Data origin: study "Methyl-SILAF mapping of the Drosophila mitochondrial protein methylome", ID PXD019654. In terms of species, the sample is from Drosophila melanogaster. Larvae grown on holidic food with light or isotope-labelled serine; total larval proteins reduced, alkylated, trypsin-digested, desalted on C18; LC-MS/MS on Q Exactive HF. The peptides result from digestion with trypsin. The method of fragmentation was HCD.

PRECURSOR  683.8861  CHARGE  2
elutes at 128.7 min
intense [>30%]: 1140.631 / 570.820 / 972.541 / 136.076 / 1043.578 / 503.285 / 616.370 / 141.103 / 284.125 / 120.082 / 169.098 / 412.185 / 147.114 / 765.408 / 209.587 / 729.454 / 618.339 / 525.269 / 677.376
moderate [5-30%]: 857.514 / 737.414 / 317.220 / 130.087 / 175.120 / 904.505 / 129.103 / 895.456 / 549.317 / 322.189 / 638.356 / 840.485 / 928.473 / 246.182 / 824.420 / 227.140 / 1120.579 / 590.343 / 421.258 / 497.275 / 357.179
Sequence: (fo)-VVPADQLLGEAVK 80%
Neutral mass: 1365.758 Da
Fragment matches: 129.103: y1-H2O; 130.087: y1-NH3; 141.103: int. PA-CO; 147.114: y1; 169.098: int. PA; 227.140: b2; 246.182: y2; 284.125: int. PAD; 317.220: y3; 357.179: int. DQL; 412.185: int. PADQ; 503.285: y5; 525.269: int. PADQL; 570.820: y11++; 616.370: y6; 638.356: int. PADQLL; 729.454: y7; 840.485: y8-NH3; 857.514: y8; 972.541: y9; 1043.578: y10; 1140.631: y11